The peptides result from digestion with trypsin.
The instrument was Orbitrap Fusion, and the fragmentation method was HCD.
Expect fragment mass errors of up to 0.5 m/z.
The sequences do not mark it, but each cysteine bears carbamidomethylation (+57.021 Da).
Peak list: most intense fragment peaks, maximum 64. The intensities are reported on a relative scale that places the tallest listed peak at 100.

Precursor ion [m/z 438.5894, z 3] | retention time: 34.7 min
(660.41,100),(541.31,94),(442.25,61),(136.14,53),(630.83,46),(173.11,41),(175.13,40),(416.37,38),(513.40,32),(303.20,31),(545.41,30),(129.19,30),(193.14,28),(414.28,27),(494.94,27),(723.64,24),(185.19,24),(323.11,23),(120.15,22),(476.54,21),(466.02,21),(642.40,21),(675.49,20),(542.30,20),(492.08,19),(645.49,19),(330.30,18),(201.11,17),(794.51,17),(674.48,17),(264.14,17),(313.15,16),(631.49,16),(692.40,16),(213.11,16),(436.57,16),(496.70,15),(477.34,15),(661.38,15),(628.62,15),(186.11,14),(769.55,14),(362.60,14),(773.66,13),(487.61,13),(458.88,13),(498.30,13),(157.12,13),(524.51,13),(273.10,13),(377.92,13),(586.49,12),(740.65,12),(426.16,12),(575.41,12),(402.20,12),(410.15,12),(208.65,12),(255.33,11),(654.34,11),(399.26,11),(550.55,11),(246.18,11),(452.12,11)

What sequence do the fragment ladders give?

Precursor at m/z 438.5894 and 3+, hence neutral mass 1312.746 Da.

y ladder, starting at 19.018 for water plus a proton, read from the C-terminus:
y1 175.13: +156.11 = R
y2 303.20: +128.07 = K/Q
y3 416.37: +113.17 = L/I
y4 545.41: +129.04 = E
y5 660.41: +115.00 = D
Step from the last y ion to MH+: 653.34 = residues left unassigned

From a start of one proton (1.007), the b ions read from the N-terminal end:
b ion 442.25: +441.24 = residues left unassigned
b ion 541.31: +99.06 = V
b ion 654.34: +113.03 = L/I

Partial sequence: [441.24]VLDEL(K/Q)R. L stands for leucine or isoleucine, which have the same mass.

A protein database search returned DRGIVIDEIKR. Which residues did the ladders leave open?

DRGI weighs 441.234, for the gap of 441.24.
Peptide mass: 1312.746 Da (calculated).

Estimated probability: 99%
Marked peaks: 157.12 y1-H2O | 175.13 y1 | 303.20 y2 | 399.26 y3-NH3 | 414.28 a4 | 416.37 y3 | 442.25 b4 | 541.31 b5 | 542.30 b5 iso1 | 545.41 y4 | 654.34 b6 | 660.41 y5 | 661.38 y5 iso1